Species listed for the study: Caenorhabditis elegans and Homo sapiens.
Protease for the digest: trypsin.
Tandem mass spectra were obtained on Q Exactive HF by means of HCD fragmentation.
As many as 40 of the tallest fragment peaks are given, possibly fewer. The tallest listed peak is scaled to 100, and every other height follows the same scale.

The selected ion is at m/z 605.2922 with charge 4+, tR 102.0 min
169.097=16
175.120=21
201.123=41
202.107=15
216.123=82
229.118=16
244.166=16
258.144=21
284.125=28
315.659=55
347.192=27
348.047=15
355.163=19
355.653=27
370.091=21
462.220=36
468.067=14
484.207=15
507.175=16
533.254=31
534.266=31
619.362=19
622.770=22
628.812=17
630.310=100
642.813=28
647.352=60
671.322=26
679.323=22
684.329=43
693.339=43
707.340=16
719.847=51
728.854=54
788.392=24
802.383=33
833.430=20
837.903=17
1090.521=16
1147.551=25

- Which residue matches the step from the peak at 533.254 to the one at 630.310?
  A gap of 97.056 fits proline (P), residue mass 97.053.

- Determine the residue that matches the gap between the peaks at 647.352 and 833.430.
  Spacing 186.078 -> tryptophan (W), residue mass 186.079.

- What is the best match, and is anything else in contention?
  1. TREFLWQEGHTAFANPADAEK [99%]

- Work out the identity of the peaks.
  169.097 -> internal-PA | 258.144 -> y2-H2O | 284.125 -> internal-PAD | 315.659 -> y6(2+) | 347.192 -> y3 | 355.163 -> internal-PADA | 462.220 -> y4 | 484.207 -> internal-PADAE | 533.254 -> y5 | 534.266 -> b4 | 630.310 -> y6 | 642.813 -> b10(2+) | 647.352 -> b5 | 684.329 -> b11-H2O(2+) | 693.339 -> b11(2+) | 719.847 -> b12-H2O(2+) | 728.854 -> b12(2+) | 802.383 -> b13(2+) | 833.430 -> b6 | 837.903 -> b14(2+) | 1090.521 -> b8 | 1147.551 -> b9